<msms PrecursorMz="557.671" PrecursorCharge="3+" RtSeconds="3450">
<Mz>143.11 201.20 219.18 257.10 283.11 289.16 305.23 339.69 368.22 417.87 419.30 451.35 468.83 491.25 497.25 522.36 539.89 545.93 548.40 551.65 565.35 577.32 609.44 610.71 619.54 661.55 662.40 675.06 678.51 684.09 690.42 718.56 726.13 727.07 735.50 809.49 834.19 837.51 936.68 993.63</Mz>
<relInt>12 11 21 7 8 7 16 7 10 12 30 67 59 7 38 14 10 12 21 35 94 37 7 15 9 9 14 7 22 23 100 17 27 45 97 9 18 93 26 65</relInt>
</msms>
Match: [+304.2054]-NTGLFVGLNK[+304.2054] (99%)
Molecular formula: C62[13C]14H127N19[15N]2O20 | Calculated monoisotopic mass: 1669.9977 Da | Measured neutral mass: 1669.991 Da | Specificity: one end was not made by the enzyme
Ion assignments: {"b4": 690.42, "y4": 735.50, "y2": 565.35, "b5": 837.51, "y1": 451.35, "b7": 993.63, "b6^2": 468.83, "b7^2": 497.25, "b3": 577.32, "parent-H2O^3": 551.65, "b1": 419.30, "b6": 936.68, "y3": 678.51, "y4-NH3": 718.56, "b9^2": 610.71, "a4": 662.40, "y5^2": 417.87, "y4^2": 368.22, "b3^2": 289.16, "y3^2": 339.69, "y6^2": 491.25}

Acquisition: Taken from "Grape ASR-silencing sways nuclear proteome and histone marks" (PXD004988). Biological source: Vitis vinifera. The sample: strain: 41B embryogenic cell line; material: nuclei of embryogenic suspension cells; medium: half-strength MS medium with glycerol, maltose and naphthoxyacetic acid; extract: NaCl fraction (nucleosolic proteins); itraq mix: wild type (4 channels) and VvMSA-RNAi (4 channels). Proteolytic enzyme: trypsin. Data were collected on LTQ Orbitrap Velos. Fragment m/z values are accurate only to about 0.5.